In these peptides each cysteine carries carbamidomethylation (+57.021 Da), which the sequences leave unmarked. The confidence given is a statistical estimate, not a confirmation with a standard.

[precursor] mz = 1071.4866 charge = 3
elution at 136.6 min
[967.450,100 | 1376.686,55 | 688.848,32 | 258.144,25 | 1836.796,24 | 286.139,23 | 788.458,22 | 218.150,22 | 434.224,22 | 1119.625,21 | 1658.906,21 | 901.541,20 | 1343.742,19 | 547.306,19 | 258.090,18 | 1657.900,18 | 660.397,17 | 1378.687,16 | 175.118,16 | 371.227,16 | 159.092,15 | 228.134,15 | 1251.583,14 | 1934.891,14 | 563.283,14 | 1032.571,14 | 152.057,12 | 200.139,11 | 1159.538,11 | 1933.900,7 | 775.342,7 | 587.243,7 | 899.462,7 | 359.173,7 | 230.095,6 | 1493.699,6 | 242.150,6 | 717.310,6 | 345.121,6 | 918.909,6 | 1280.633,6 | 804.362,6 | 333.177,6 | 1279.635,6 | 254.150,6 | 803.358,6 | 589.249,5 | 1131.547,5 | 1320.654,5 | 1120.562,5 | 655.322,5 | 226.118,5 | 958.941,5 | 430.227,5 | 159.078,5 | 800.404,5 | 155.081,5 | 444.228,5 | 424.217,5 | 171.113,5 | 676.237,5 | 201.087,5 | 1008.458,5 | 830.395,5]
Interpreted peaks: 218.150 -> y2 +AK; 333.177 -> y3 +D; 434.224 -> y4 +T; 547.306 -> y5 +L; 660.397 -> y6 +I; 788.458 -> y7 +Q; 901.541 -> y8 +L; 1032.571 -> y9 +M; 1119.625 -> y10 +S; 1279.635 -> y11 +C; 1376.686 -> y12 +P; 688.848 -> y12^2; 171.113 -> b2 +IG; 286.139 -> b3 +D; 587.243 -> b5 +WD; 1836.796 -> b16; 200.139 -> y2-H2O; 258.144 -> a3; 201.087 -> internal EA; 230.095 -> internal PC-CO; 242.150 -> internal LQ; 258.090 -> internal PC; 345.121 -> internal PCS; 430.227 -> internal KTEA; 589.249 -> internal PCSML; 159.092 -> imm(W); 1280.633 -> y11 isotope
Likeliest peptide: IGDWDMACIKTEAETDPCSMLQILTDAK, probability 99%
Calculated mass: 3211.4546 Da | Precursor mass error: -5.2 ppm | Matched intensity: 50% | Cleavages seen: 14 of 27 | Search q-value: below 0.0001 | Protein match: Invasion associated family protein (SPO1933, Q5LS37) | Observed mass: 3211.438 Da | Order taken from the database: I1-G2, W4-D5, M6-D16, A27-K28

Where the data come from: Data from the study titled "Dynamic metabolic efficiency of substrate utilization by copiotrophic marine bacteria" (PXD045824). The study's record names Alteromonas macleodii and Ruegeria pomeroyi DSS-3. Conditions of this sample: strain: DSS-3; material: cells; medium: glucose + acetate. The digesting enzyme was trypsin. Instrument for these spectra: Orbitrap Fusion.